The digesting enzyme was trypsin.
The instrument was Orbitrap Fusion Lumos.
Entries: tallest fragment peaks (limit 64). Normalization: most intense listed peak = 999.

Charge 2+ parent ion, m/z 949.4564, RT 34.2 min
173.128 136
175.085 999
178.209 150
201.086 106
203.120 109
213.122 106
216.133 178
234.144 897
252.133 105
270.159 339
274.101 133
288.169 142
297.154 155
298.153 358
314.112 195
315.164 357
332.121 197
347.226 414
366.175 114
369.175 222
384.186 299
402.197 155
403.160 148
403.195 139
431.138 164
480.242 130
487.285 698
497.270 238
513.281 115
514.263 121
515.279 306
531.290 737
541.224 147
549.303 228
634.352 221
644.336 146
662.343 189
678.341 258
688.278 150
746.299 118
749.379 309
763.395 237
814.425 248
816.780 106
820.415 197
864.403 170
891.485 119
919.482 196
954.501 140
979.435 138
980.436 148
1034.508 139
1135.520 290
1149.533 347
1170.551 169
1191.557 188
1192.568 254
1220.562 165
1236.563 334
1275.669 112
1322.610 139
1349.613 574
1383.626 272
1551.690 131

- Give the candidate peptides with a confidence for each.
  KGESIFTGVDDAEW(ox)LSK (very likely, 90%)

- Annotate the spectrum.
  234.144 [y2] | 347.226 [y3] | 549.303 [y4] | 678.341 [y5] | 749.379 [y6] | 864.403 [y7] | 979.435 [y8] | 1135.520 [y10] | 1236.563 [y11] | 1383.626 [y12] | 315.164 [b3] | 402.197 [b4] | 515.279 [b5] | 662.343 [b6] | 763.395 [b7] | 820.415 [b8] | 919.482 [b9] | 1034.508 [b10] | 1149.533 [b11] | 1220.562 [b12] | 1349.613 [b13] | 1551.690 [b14] | 216.133 [y2-H2O] | 531.290 [y4-H2O] | 297.154 [b3-H2O] | 384.186 [b4-H2O] | 497.270 [b5-H2O] | 644.336 [b6-H2O] | 487.285 [a5] | 634.352 [a6] | 891.485 [a9] | 201.086 [AE internal] | 274.101 [GES internal] | 314.112 [EW(ox)-H2O internal] | 332.121 [EW(ox) internal] | 403.160 [AEW(ox) internal] | 403.195 [W(ox)LS internal] | 431.138 [DDAE internal] | 980.436 [y8 isotope]

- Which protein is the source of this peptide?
  Fumarate hydratase class I (Fjoh_0881, A5FLK6), residues 115 to 131.

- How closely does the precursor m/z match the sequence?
  Theoretical m/z = 949.4625, thus error = -6.5 ppm.